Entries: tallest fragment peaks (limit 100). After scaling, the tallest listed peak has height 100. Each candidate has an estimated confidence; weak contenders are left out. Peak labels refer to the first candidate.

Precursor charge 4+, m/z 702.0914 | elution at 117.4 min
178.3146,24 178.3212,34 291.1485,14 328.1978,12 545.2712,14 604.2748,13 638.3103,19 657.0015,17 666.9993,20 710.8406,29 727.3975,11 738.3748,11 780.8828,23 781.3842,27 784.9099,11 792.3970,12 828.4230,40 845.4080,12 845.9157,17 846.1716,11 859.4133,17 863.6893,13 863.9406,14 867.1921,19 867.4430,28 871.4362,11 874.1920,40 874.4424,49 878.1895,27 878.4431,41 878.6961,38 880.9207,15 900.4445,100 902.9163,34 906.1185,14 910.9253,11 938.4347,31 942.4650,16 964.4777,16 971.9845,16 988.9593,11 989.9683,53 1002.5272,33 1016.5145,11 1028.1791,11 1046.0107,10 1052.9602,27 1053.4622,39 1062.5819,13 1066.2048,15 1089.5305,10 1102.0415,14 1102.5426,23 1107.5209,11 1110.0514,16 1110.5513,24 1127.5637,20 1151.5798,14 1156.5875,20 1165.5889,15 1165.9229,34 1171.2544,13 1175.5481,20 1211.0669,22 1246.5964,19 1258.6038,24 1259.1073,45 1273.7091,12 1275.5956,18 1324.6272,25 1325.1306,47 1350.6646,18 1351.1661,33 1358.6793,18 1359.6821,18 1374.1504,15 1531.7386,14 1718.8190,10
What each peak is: 291.1485 c2 | 545.2712 z9++ | 604.2748 c5 | 638.3103 z10++ | 710.8406 y11++ | 780.8828 z12++ | 781.3842 z12++ isotope | 828.4230 z7 | 845.4080 z13++ | 845.9157 z13++ isotope | 859.4133 c14++ | 902.9163 z14++ | 910.9253 y14++ | 938.4347 z15++ | 942.4650 z8 | 988.9593 z16++ | 989.9683 c16++ | 1002.5272 c9 | 1089.5305 z9 | 1102.0415 z18++ | 1102.5426 z18++ isotope | 1110.0514 y18++ | 1110.5513 y18++ isotope | 1175.5481 c19++ | 1211.0669 c20++ | 1246.5964 c11 | 1258.6038 z21++ | 1259.1073 z21++ isotope | 1324.6272 c22++ | 1325.1306 c22++ isotope | 1531.7386 c13
Interpretation: C(cam)LEPSLLTADEREWFNAYHAQVR
Match confidence: near certain
Runners-up: none in contention
Modifications: carbamidomethylation on C1; Molecular formula: C124H185N35O38S; Theoretical neutral mass: 2804.3340 Da; Mass error: +0.9 ppm; Precursor neutral mass: 2804.336 Da; Order not shown by the fragments: C1-L2, E3-S5, A17-H19, Q21-V22

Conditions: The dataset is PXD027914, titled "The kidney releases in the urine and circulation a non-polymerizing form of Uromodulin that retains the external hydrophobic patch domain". Sample details: organism: Homo sapiens; method: Orbitrap Fusion Lumos, trypsin digest, EThcD. Protease used: trypsin. For these spectra the fragmentation method was EThcD.